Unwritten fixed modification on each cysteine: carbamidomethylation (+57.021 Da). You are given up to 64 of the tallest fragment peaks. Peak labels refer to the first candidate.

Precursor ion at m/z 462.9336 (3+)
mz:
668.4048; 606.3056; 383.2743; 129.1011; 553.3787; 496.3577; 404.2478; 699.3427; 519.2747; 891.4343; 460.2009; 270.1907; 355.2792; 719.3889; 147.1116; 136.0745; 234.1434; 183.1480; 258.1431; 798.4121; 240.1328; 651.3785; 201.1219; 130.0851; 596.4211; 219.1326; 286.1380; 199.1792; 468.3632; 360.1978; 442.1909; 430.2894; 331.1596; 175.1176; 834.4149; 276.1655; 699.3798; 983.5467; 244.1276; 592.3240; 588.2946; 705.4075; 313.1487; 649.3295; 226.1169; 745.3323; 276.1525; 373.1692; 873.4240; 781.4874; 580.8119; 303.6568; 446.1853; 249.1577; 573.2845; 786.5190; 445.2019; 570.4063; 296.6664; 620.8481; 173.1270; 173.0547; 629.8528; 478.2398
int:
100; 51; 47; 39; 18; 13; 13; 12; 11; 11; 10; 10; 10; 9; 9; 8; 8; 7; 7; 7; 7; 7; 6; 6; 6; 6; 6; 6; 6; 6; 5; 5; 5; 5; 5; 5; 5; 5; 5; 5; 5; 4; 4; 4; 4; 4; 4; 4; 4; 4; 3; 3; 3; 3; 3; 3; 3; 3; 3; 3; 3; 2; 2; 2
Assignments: 147.11 [y1 +K], 276.15 [y2 +E], 404.25 [y3 +K], 519.27 [y4 +D], 606.31 [y5 +S], 303.66 [y5^2+], 719.39 [y6 +L], 360.20 [y6^2+], 834.41 [y7 +D], 891.43 [y8 +G], 270.19 [b2 +RI], 383.27 [b3 +I], 496.36 [b4 +L], 553.38 [b5 +G], 668.40 [b6 +D], 781.49 [b7 +L], 983.55 [b9 +SD], 620.85 [b11^2+ +KE], 129.10 [y1-H2O], 130.09 [y1-NH3], 258.14 [y2-H2O], 588.29 [y5-H2O], 873.42 [y8-H2O], 651.38 [b6-NH3], 355.28 [a3], 468.36 [a4], 173.05 [int GD], 173.13 [int LS-CO], 201.12 [int LS], 244.13 [int DK], 286.14 [int LGD], 313.15 [int SDK-H2O], 331.16 [int SDK], 373.17 [int DKE], 460.20 [int SDKE]
Possible peptides:
  RIILGDLSDKEK [99%]
Molecular formula: C60H107N17O20 | Calculated mass: 1385.7878 Da | Error: -6.4 ppm | Share of listed intensity explained: 76% | Measured neutral mass: 1385.779 Da

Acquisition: The sample material stems from Flavobacterium johnsoniae UW101. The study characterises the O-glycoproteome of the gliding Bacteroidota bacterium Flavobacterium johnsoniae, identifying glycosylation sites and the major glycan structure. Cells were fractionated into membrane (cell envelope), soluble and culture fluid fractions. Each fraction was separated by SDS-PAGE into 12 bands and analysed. Sample details: strain: UW101; material: soluble fraction; extract: SDS-PAGE gel bands, trypsin digest. The proteins had been digested by trypsin. Instrument for these spectra: Orbitrap Fusion Lumos.